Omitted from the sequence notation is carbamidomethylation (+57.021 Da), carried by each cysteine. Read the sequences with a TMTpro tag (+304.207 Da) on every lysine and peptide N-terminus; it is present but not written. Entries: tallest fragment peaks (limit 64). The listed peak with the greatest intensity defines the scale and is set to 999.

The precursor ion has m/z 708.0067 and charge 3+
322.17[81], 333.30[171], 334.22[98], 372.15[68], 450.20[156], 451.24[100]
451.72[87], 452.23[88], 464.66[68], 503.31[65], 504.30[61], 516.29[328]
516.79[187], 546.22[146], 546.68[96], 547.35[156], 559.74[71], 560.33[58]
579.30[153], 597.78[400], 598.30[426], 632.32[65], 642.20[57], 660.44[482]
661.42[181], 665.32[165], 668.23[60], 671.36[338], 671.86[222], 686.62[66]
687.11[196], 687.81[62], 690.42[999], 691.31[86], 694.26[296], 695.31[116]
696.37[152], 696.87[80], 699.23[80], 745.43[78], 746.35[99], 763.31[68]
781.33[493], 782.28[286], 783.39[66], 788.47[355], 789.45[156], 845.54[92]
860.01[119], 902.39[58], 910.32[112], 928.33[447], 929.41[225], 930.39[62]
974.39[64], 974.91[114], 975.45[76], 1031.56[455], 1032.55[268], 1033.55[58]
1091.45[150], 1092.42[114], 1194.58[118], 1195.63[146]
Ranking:
1. ELIQGGEYFSDEQM[Oxidation]R (confidence 99%)
Mods: oxidation on M14
Error: -1.2 ppm
Protein: Coiled-coil domain-containing protein 97 (CCDC97, Q96F63)
Protein positions: 164-178
Measured neutral mass: 2120.998 Da
Interpreted peaks: 781.33 y6, 660.44 b3, 1031.56 b7, 928.33 y7, 598.30 b8^2+, 788.47 b4 or y13^2+, 671.36 b9^2+, 516.29 b7^2+, 694.26 y5, 782.28 y6 iso1, 1032.55 b7 iso1, 929.41 y7 iso1, 661.42 b3 iso1, 450.20 y3, 547.35 b2, 579.30 y4, 1091.45 y8, 546.22 y8^2+, 1194.58 b8, 695.31 y5 iso1, 1092.42 y8 iso1, 974.91 b14^2+, 910.32 y7-H2O, 845.54 b5, 322.17 y2, 464.66 y7^2+, 668.23 y11^2+, 902.39 b6

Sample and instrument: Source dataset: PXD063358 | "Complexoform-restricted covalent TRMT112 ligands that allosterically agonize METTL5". The specimen is from Homo sapiens. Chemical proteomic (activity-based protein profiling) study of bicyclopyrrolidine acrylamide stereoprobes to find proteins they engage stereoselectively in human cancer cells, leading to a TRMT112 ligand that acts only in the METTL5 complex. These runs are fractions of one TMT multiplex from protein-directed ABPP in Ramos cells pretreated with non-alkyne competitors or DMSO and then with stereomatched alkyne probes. Sample conditions: strain: Ramos; material: cells; extract: streptavidin enrichment of probe-labelled proteins (protein-directed ABPP); method: TMT multiplex, MS3, Orbitrap; multiplexed conditions: DMSO or competitors FWG-1A, FWG-1B, FWG-2A, FWG-2B (50 µM, 3 h) followed by alkyne probes FWG-3A, FWG-3B, FWG-4A, FWG-4B (10 µM, 1 h); fraction: 05. Enzyme used for proteolysis: trypsin. Fragmentation by CID. Fragments were measured at unit resolution, so match them within 0.5 m/z.